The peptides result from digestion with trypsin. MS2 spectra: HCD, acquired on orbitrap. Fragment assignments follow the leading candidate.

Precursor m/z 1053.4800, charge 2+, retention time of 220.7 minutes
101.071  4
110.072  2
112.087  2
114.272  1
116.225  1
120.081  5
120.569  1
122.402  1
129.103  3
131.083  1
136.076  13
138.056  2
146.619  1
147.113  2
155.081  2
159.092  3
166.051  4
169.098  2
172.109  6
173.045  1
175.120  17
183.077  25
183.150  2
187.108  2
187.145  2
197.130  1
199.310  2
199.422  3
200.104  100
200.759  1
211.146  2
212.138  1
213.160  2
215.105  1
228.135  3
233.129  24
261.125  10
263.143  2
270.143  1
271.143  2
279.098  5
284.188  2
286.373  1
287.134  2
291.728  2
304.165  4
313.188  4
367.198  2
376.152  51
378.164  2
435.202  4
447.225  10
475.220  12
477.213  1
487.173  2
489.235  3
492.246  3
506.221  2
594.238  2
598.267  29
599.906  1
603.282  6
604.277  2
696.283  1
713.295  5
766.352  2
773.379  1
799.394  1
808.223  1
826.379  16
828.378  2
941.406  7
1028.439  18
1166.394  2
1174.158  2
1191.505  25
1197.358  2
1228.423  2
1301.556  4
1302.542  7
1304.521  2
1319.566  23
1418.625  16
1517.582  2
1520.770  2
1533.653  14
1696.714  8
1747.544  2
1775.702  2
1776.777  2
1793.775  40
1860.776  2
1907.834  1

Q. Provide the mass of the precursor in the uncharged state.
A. From (m/z − 1.00728) × 2 we get 2104.945 Da.

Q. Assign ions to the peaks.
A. {"200.104": "b2", "376.152": "internal-PYD", "1793.775": "y14", "598.267": "y4", "1191.505": "y9", "183.077": "b2-NH3", "233.129": "internal-PY-CO", "1319.566": "y10", "1028.439": "y8", "175.120": "y1", "1418.625": "y11", "826.379": "y6", "1533.653": "y12", "136.076": "imm(Y)", "475.220": "internal-PYDV", "261.125": "internal-PY", "1696.714": "y13", "1302.542": "y10-NH3", "941.406": "y7", "172.109": "a2", "603.282": "internal-PYDVQ", "713.295": "y5", "279.098": "internal-YD", "313.188": "b3", "435.202": "y3", "101.071": "imm(Q)", "304.165": "y2", "1301.556": "y10-H2O", "228.135": "internal-VQ", "489.235": "internal-IPYD", "187.108": "internal-DV-CO", "183.150": "internal-IP-CO", "211.146": "internal-IP", "112.087": "imm(R-NH3)", "287.134": "y2-NH3", "215.105": "internal-DV"}

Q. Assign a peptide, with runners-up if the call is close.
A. AQIPYDVQYSDIDYMER, confident, 99%

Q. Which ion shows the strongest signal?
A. The peak at m/z 200.104 is b2: the first 2 residues (AQ), charge 1+.